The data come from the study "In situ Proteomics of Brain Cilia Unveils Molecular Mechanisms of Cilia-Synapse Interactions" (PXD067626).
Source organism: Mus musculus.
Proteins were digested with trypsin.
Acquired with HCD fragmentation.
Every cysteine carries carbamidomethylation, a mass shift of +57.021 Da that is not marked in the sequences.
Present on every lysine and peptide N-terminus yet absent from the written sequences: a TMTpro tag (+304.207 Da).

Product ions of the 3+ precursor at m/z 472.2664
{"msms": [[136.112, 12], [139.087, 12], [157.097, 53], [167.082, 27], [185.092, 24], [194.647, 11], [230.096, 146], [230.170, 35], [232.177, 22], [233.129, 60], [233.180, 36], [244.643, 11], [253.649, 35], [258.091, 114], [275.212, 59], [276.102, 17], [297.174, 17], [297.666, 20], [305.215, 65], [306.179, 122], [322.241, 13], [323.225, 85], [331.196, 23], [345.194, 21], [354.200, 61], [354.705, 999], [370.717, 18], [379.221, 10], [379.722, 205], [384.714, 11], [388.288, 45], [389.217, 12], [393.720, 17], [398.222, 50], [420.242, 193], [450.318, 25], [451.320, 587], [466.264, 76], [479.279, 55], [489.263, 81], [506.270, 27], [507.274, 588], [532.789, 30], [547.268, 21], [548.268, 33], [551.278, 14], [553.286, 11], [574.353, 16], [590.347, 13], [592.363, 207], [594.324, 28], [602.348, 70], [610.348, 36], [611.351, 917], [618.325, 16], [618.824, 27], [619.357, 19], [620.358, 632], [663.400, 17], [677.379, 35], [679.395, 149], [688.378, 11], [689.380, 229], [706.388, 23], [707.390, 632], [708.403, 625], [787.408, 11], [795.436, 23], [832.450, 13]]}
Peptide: DSLSPCK
Certainty: 99%
Other contenders: -
Monoisotopic mass: 1413.7783 Da
Precursor error: -0.7 ppm
Explained intensity: 85%
Neutral mass: 1413.777 Da
Residues whose order the peaks leave open: none
Assignments:
451.320,y1
611.351,y2
306.179,y2 2+
708.403,y3
354.705,y3 2+
795.436,y4
398.222,y4 2+
420.242,b1
507.274,b2
620.358,b3
707.390,b4
594.324,y2-NH3
297.666,y2-NH3 2+
389.217,y4-H2O 2+
489.263,b2-H2O
602.348,b3-H2O
689.380,b4-H2O
479.279,a2
592.363,a3
679.395,a4
466.264,p-H2O 3+
157.097,SP-CO internal
167.082,SP-H2O internal
185.092,SP internal
230.096,PC-CO internal
258.091,PC internal
305.215,whole tag